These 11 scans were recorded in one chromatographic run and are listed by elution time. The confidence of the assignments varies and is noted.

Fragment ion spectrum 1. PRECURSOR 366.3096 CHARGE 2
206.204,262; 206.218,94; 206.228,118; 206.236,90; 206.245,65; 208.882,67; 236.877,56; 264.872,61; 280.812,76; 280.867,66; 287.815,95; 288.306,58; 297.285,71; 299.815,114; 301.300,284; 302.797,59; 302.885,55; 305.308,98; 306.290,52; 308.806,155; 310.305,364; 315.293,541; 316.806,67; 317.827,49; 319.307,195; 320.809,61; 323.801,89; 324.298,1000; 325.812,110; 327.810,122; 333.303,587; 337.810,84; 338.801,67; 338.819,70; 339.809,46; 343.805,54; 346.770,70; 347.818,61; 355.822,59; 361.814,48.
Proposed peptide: no confident match

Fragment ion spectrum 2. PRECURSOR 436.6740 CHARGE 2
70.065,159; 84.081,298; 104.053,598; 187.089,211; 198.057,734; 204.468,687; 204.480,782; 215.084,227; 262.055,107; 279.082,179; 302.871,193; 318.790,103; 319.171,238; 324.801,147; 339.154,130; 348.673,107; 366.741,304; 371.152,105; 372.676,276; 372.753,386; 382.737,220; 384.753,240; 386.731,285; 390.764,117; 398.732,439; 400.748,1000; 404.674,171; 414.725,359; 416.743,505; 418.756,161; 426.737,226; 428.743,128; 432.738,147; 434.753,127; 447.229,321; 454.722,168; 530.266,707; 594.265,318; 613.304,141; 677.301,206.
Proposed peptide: MM(+15.99)M(+15.99)QSGR (prob. 85%)
Formula: C31H57N11O12S3; Backbone bonds with an ion: 4 of 6; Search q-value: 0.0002; Residues the ladder does not order: S5-R7
Identified fragments: y3 (319.171) | y4 (447.229) | y5 (594.265) | y6 2+ (371.152) | b2 (279.082) | y5-CH4SO (530.266) | y6-CH4SO (677.301) | y6-CH4SO 2+ (339.154) | b2-CH4SO (215.084) | p-CH4SO 2+ (404.674) | imm M (104.053)

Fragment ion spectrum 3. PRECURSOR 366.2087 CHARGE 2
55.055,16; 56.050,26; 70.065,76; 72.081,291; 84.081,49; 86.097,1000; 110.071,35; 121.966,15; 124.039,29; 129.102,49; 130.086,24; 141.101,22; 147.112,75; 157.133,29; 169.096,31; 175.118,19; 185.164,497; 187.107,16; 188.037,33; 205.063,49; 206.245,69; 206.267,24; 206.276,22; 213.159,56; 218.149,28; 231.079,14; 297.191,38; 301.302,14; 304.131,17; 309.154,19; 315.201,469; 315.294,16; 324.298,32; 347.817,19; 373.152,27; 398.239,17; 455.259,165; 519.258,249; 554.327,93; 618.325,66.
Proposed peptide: LVGM(+15.99)PAK (prob. 99%)
Formula: C32H58N8O9S; Backbone bonds with an ion: 5 of 6; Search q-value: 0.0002; Residues the ladder does not order: G3-M4
Identified fragments: y1 (147.112) | y2 (218.149) | y3 (315.201) | y5 (519.258) | y6 (618.325) | b2 (213.159) | y1-H2O (129.102) | y1-NH3 (130.086) | y3-H2O (297.191) | y4-CH4SO (398.239) | y5-CH4SO (455.259) | y6-CH4SO (554.327) | a2 (185.164) | int(PA-CO) (141.101) | int(PA) (169.096) | int(GM(+15.99)) (205.063) | int(VGM(+15.99)) (304.131) | int(GM(+15.99)PA) (373.152) | imm P (70.065) | imm V (72.081) | imm K-NH3 (84.081) | imm L/I (86.097)

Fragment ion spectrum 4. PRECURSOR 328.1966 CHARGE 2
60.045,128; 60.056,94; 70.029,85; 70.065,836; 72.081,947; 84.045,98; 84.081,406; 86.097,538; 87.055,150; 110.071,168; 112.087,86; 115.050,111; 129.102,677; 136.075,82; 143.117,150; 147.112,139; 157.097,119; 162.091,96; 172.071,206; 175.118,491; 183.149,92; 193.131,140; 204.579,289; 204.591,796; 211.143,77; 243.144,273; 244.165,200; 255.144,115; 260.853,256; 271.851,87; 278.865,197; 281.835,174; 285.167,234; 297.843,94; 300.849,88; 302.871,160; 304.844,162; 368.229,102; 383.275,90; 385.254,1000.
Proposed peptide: GGGVPLR (prob. 90%)
Formula: C28H50N10O8; Backbone bonds with an ion: 4 of 6; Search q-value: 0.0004; Residues the ladder does not order: P5-L6
Identified fragments: y1 (175.118) | y3 (385.254) | b2 (115.050) | b3 (172.071) | y3-NH3 (368.229) | a2 (87.055) | int(GV-CO) (129.102) | int(GV) (157.097) | int(PL-CO) (183.149) | int(PL) (211.143) | imm P (70.065) | imm V (72.081) | imm L/I (86.097) | imm R-NH3 (112.087)

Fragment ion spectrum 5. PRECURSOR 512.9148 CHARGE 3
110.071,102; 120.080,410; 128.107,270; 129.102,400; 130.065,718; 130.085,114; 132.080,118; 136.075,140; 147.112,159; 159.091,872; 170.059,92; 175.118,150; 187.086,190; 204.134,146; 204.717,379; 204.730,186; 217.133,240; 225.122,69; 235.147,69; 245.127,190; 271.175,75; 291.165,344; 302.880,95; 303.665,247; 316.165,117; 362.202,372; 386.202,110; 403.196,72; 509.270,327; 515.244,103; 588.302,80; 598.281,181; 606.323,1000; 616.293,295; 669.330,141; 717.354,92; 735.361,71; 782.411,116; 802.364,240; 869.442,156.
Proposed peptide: KAADETWEPFASGK (prob. 99%)
Formula: C69H101N17O23; Backbone bonds with an ion: 11 of 13; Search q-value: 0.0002; Residues the ladder does not order: K1-A3
Identified fragments: y1 (147.112) | y2 (204.134) | y3 (291.165) | y4 (362.202) | y5 (509.270) | y6 (606.323) | y6 2+ (303.665) | y7 (735.361) | b3 (271.175) | b4 (386.202) | b5 (515.244) | b6 (616.293) | b7 (802.364) | y1-H2O (129.102) | y1-NH3 (130.085) | y7-H2O (717.354) | b6-H2O (598.281) | int(PF-CO) (217.133) | int(PF) (245.127) | int(PFA) (316.165) | int(PFAS) (403.196) | imm F (120.080) | imm W (159.091)

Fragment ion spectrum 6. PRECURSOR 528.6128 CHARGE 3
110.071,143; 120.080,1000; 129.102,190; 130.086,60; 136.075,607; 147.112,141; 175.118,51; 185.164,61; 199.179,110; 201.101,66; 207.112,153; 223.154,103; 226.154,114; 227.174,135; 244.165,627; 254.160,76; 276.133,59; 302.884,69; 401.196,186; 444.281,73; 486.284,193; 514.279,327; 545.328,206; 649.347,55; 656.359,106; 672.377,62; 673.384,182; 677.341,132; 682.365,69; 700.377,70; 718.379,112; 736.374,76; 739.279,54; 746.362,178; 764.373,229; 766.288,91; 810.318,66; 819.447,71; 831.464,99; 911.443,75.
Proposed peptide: RPM(+15.99)LYSFQTSLPK (prob. 99%)
Formula: C72H114N18O20S; Backbone bonds with an ion: 10 of 12; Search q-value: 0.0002; Residues the ladder does not order: R1-P2, S10-L11
Identified fragments: y1 (147.112) | y2 (244.165) | y4 (444.281) | y5 (545.328) | y6 (673.384) | b2 (254.160) | b3 (401.196) | b3 2+ (201.101) | b4 (514.279) | b5 (677.341) | b6 (764.373) | b7 (911.443) | y1-H2O (129.102) | y1-NH3 (130.086) | y2-H2O (226.154) | y6-NH3 (656.359) | b6-CH4SO (700.377) | b6-H2O (746.362) | a4 (486.284) | a5 (649.347) | a6 (736.374) | int(FQ) (276.133) | imm F (120.080) | imm Y (136.075)

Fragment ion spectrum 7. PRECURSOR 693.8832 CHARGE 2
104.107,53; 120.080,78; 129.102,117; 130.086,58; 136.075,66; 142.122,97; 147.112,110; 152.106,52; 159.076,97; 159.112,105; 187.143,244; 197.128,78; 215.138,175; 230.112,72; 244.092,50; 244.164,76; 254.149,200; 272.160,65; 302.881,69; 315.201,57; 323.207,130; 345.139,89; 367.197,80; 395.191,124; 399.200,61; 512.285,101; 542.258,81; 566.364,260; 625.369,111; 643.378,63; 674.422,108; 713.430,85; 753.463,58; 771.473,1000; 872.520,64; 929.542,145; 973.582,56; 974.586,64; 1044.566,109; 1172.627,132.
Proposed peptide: LTGADGTPPGFLLK (prob. 99%)
Formula: C64H103N15O19; Backbone bonds with an ion: 8 of 13; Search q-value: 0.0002; Residues the ladder does not order: L1-T2, P9-L13
Identified fragments: y1 (147.112) | y6 (674.422) | y7 (771.473) | y8 (872.520) | y9 (929.542) | y10 (1044.566) | y12 (1172.627) | b2 (215.138) | b3 (272.160) | y1-H2O (129.102) | y1-NH3 (130.086) | b2-H2O (197.128) | b3-H2O (254.149) | a2 (187.143) | a3 (244.164) | int(TG) (159.076) | int(TGA) (230.112) | int(GAD) (244.092) | int(TGAD) (345.139) | int(PPGF) (399.200) | int(PPGFL) (512.285) | int(PPGFLL) (625.369) | imm F (120.080)

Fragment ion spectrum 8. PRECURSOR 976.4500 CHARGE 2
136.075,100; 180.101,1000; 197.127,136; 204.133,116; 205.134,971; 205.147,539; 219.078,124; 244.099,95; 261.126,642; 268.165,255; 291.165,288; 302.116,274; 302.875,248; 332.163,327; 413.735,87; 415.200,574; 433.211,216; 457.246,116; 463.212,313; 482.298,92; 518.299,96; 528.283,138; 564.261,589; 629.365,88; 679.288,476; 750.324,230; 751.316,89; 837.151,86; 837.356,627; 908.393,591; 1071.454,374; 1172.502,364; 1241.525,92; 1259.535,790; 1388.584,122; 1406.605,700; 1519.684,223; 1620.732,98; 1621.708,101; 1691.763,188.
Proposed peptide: LM(+15.99)ATLFSTYASADTGDSGK (prob. 99%)
Formula: C83H130N20O32S; Backbone bonds with an ion: 15 of 18; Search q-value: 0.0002; Residues the ladder does not order: L1-M2, G15-D16, G18-K19
Identified fragments: y2 (204.133) | y3 (291.165) | y5 (463.212) | y6 (564.261) | y7 (679.288) | y8 (750.324) | y9 (837.356) | y10 (908.393) | y11 (1071.454) | y12 (1172.502) | y13 (1259.535) | y14 (1406.605) | y15 (1519.684) | y16 (1620.732) | y17 (1691.763) | b2 (261.126) | b3 (332.163) | b4 (433.211) | y13-H2O (1241.525) | y14-H2O (1388.584) | b2-CH4SO (197.127) | b3-CH4SO (268.165) | b4-H2O (415.200) | b5-CH4SO (482.298) | b5-H2O (528.283) | b6-CH4SO (629.365) | int(M(+15.99)A) (219.078) | imm Y (136.075)

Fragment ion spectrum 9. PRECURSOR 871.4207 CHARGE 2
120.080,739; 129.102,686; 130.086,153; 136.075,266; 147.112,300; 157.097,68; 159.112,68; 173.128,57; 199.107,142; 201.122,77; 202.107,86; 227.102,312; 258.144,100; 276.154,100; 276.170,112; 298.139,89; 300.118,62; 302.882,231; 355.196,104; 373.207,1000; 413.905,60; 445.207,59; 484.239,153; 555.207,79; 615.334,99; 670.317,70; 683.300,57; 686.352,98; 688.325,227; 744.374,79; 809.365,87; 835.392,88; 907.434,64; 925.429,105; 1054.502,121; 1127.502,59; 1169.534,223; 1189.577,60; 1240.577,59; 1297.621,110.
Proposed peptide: (-17.03)-QSVFKDFYELEPEK (prob. 99%)
Formula: C82H116N16O26; Backbone bonds with an ion: 11 of 13; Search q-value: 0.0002; Residues the ladder does not order: Q1-V3
Identified fragments: y1 (147.112) | y2 (276.154) | y3 (373.207) | y5 (615.334) | y6 (744.374) | y7 (907.434) | y8 (1054.502) | y9 (1169.534) | y10 (1297.621) | b3 (298.139) | b4 (445.207) | b6 (688.325) | b7 (835.392) | b9 (1127.502) | b10 (1240.577) | y1-H2O (129.102) | y1-NH3 (130.086) | y2-H2O (258.144) | y3-H2O (355.196) | y4-H2O (484.239) | b6-H2O (670.317) | int(EP-CO) (199.107) | int(EP) (227.102) | int(FK) (276.170) | int(DFYE) (555.207) | imm F (120.080) | imm Y (136.075)

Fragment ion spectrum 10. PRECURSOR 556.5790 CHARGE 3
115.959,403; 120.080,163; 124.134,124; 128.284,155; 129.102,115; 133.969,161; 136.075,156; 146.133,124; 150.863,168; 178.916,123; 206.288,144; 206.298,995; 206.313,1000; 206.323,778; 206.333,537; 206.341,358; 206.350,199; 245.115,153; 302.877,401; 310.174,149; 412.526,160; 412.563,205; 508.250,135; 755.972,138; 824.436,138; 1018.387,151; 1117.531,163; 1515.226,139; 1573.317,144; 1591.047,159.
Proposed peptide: unidentified

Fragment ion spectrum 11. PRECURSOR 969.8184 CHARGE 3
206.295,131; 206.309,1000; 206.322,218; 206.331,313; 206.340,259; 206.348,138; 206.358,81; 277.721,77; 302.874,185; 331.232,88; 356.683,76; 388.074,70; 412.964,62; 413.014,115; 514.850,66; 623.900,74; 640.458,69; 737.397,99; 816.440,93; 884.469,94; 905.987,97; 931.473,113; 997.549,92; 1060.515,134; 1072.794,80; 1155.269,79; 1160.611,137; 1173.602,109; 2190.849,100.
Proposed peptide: GPQMPLIFLYVVDTC(+57.02)IEDEDLQALK (prob. 90%)
Formula: C131H207N29O41S2; Backbone bonds with an ion: 9 of 24; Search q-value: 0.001; Residues the ladder does not order: G1-I7, V11-C15, E19-Q22, A23-K25
Identified fragments: y3 (331.232) | y7 (816.440) | y8 (931.473) | y9 (1060.515) | y10 (1173.602) | b7 (737.397) | b8 (884.469) | b9 (997.549) | b10 (1160.611)

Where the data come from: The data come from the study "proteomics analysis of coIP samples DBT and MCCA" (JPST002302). Organism: Mus musculus. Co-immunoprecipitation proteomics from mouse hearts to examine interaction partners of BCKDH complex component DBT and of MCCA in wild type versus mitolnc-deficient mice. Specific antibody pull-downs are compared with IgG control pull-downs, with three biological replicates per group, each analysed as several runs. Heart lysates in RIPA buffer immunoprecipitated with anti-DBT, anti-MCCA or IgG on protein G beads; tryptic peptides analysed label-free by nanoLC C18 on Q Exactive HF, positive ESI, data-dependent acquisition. Sample details: treatment: anti-DBT antibody pull-down. enzyme=trypsin. The data were collected using HCD fragmentation.